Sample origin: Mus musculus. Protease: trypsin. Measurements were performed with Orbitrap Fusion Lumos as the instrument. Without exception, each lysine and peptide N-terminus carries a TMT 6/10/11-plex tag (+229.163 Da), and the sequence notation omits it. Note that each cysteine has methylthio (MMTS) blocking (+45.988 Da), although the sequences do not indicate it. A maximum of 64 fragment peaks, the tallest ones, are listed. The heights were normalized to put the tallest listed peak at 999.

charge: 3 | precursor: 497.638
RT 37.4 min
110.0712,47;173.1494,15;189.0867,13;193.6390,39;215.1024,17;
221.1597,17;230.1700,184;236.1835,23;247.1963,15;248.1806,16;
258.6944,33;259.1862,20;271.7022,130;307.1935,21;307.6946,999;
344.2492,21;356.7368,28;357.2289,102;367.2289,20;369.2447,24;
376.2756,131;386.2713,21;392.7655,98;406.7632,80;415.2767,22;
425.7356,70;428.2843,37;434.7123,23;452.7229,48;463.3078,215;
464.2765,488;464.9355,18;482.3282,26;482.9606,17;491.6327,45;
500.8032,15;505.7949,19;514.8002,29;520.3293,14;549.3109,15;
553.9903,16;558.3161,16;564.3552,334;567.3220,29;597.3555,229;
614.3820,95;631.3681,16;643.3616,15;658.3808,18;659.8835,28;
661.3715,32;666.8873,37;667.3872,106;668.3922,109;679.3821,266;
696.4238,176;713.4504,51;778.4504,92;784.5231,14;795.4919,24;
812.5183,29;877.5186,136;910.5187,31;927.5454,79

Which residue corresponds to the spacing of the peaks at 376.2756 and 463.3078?
gap=87.0322; residue=serine (S); residue mass=87.0320

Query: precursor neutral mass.
First m/z − 1.00728, then × 3: 1489.892 Da.

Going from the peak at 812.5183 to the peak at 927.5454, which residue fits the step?
Delta = 115.0271; match: aspartate (D) (residue mass 115.0269).

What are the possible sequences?
RLDVVDTSK
How sure: confident

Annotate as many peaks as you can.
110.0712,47 ?;173.1494,15 ?;189.0867,13 int TS;193.6390,39 b1++;215.1024,17 int DV;
221.1597,17 ?;230.1700,184 cleaved tag;236.1835,23 ?;247.1963,15 ?;248.1806,16 ?;
258.6944,33 ?;259.1862,20 ?;271.7022,130 ?;307.1935,21 ?;307.6946,999 b3++;
344.2492,21 ?;356.7368,28 ?;357.2289,102 b4++;367.2289,20 ?;369.2447,24 ?;
376.2756,131 y1;386.2713,21 b1;392.7655,98 ?;406.7632,80 b5++;415.2767,22 ?;
425.7356,70 ?;428.2843,37 ?;434.7123,23 ?;452.7229,48 ?;463.3078,215 y2;
464.2765,488 b6++;464.9355,18 ?;482.3282,26 b2-NH3;482.9606,17 ?;491.6327,45 precursor-H2O+++;
500.8032,15 ?;505.7949,19 b7-H2O++;514.8002,29 b7++;520.3293,14 ?;549.3109,15 b8-H2O++;
553.9903,16 ?;558.3161,16 b8++;564.3552,334 y3;567.3220,29 ?;597.3555,229 b3-NH3;
614.3820,95 b3;631.3681,16 ?;643.3616,15 ?;658.3808,18 ?;659.8835,28 ?;
661.3715,32 y4-H2O;666.8873,37 ?;667.3872,106 ?;668.3922,109 ?;679.3821,266 y4;
696.4238,176 b4-NH3;713.4504,51 b4;778.4504,92 y5;784.5231,14 a5;795.4919,24 b5-NH3;
812.5183,29 b5;877.5186,136 y6;910.5187,31 b6-NH3;927.5454,79 b6

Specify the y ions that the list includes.
y1, y2, y3, y4, y5 and y6.

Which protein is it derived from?
Titin (Ttn, A2ASS6), residues 30340 to 30348.

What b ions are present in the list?
b1, b3, b4, b5, b6, b7 and b8.

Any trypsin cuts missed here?
1, namely after R1.